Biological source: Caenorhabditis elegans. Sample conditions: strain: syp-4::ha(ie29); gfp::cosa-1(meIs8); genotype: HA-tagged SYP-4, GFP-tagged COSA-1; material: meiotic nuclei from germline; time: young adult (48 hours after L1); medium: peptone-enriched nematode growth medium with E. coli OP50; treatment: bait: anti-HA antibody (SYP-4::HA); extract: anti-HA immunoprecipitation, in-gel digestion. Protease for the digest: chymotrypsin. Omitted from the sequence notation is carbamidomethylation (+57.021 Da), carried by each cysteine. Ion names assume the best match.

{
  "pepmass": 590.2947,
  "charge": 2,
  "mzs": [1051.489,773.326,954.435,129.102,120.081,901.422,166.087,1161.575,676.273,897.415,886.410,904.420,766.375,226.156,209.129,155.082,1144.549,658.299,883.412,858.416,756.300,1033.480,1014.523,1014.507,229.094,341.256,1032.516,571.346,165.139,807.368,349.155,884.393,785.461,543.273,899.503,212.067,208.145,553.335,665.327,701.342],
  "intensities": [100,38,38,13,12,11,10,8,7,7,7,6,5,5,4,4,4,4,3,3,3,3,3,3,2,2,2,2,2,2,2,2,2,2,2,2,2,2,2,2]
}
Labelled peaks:
y1 166.087
y5 665.327
y6 766.375
y7 897.415
y8 954.435
y9 1051.489
b2 226.156
b8 901.422
b9 1014.507
y9-H2O 1033.480
b2-H2O 208.145
b2-NH3 209.129
b8-H2O 883.412
b8-NH3 884.393
int. PG 155.082
int. PGMTR 543.273
int. PGMTRD 658.299
imm F 120.081
Peptide call: KPGMTRDDLF
Chance of being right: 99%
Modified residues: none
Elemental formula: C51H82N14O16S
Precursor error: -0.5 ppm
Share of listed intensity explained: 65%
Source protein: Malate dehydrogenase, mitochondrial (mdh-2, O02640)
Position in protein: 109-118
Observed mass: 1178.575 Da